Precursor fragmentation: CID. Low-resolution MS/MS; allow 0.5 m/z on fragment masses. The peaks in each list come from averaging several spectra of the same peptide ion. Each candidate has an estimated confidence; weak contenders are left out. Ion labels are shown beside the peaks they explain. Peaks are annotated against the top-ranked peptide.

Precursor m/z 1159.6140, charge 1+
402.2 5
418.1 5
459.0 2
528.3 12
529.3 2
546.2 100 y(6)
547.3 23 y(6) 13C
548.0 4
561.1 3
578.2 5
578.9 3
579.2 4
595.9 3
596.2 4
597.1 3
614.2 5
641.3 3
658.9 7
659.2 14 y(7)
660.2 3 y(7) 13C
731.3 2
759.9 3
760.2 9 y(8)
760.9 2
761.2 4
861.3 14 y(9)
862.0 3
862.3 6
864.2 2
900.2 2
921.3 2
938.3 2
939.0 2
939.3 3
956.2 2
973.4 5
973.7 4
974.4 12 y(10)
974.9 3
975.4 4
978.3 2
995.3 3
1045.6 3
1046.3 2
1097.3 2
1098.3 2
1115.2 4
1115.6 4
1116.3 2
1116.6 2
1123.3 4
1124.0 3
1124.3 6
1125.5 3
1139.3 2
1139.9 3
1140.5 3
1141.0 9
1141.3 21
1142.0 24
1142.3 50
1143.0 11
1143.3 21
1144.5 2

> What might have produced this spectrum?
NALTTLPMGGGK
Estimated confidence: firm
Close rivals: -